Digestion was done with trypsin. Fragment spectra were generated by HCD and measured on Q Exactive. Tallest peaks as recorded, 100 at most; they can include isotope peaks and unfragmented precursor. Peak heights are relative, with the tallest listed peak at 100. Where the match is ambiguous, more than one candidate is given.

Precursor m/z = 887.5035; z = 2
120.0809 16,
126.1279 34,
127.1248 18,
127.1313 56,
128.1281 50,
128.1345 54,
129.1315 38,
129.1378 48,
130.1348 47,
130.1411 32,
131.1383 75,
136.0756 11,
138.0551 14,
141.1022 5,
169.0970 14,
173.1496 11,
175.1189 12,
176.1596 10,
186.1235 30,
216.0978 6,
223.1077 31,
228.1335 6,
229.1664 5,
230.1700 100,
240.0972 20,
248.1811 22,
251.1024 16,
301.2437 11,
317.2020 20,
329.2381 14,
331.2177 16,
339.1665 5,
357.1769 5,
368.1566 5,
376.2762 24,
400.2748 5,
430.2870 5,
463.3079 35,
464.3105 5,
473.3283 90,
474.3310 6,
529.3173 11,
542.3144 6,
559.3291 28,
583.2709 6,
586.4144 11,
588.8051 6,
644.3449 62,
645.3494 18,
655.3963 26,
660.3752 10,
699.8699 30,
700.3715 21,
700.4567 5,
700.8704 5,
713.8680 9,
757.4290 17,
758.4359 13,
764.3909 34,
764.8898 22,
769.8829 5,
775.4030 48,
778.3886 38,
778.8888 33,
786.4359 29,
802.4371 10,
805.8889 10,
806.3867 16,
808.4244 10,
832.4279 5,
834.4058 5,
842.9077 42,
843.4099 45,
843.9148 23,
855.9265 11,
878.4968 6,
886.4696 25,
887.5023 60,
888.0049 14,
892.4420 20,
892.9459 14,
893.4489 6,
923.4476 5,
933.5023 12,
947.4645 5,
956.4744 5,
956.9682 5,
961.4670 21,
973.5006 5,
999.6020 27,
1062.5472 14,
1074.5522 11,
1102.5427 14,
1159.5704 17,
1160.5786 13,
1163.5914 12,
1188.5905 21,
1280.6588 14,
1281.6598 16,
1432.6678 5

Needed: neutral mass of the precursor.
1772.992 Da, i.e. (m/z − 1.00728) × 2.

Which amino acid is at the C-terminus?
The residue is lysine (K).

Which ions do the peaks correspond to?
376.2762 → y1 +K[+229.1629]
473.3283 → y2 +P
586.4144 → y3 +L
700.4567 → y4 +N
999.6020 → y7 +GEI
317.2020 → b1 +[+229.1629]-S
430.2870 → b2 +L
559.3291 → b3 +E
660.3752 → b4 +T
775.4030 → b5 +N[+0.9840]
832.4279 → b6 +G
961.4670 → b7 +E
1074.5522 → b8 +I
1188.5905 → b9 +N
878.4968 → p-H2O 2+
887.5023 → p 2+
339.1665 → internal-EIN-H2O
357.1769 → internal-EIN
230.1700 → whole tag
126.1279 → reporter ion
127.1248 → reporter ion
127.1313 → reporter ion
128.1281 → reporter ion
128.1345 → reporter ion
129.1315 → reporter ion
129.1378 → reporter ion
130.1348 → reporter ion
130.1411 → reporter ion
131.1383 → reporter ion
474.3310 → y2 iso1
888.0049 → p 2+ iso1

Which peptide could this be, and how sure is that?
* [+229.1629]-SLETN[+0.9840]GEINLPK[+229.1629] [very high]

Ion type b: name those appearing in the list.
b1, b2, b3, b4, b5, b6, b7, b8 and b9.